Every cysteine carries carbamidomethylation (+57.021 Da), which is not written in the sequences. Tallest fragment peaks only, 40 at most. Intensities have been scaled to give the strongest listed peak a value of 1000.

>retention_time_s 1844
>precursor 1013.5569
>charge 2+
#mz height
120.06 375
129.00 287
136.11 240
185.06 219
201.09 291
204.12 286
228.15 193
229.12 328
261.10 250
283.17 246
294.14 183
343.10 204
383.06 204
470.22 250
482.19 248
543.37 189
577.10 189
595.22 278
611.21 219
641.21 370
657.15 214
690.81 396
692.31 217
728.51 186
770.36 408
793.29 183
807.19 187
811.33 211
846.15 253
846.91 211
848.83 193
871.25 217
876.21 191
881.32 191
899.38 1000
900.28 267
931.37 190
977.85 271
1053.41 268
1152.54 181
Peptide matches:
  KITSINIEPGVEVEVTIAN (confidence 0.99)
Elemental formula: C89H152N22O31
Calculated monoisotopic mass: 2025.0994 Da
Explained intensity: 38%
Bonds covered: 10 of 18
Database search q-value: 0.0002
Taxon: Drosophila melanogaster
Order not shown by the fragments: K1-T3, S4-I5, P9-G10, E14-I17, A18-N19
Peak labels:
m/z 204.12: y2
m/z 343.10: b3
m/z 543.37: b5
m/z 641.21: b12(2+)
m/z 657.15: b6
m/z 690.81: b13(2+)
m/z 770.36: b7
m/z 881.32: b8-18
m/z 899.38: b8
m/z 900.28: b8 M+1
m/z 1053.41: b10
m/z 1152.54: b11

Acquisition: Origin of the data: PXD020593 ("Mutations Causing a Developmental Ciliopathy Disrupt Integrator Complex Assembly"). The study's record names Drosophila melanogaster and Homo sapiens. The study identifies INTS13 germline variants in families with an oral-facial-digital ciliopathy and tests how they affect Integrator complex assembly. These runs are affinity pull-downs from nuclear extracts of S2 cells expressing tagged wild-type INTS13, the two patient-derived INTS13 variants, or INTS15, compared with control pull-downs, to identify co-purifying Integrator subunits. Sample conditions: strain: S2. Protein cleavage by trypsin. Mass spectrometer used: Orbitrap Fusion. Expect fragment mass errors of up to 0.5 m/z.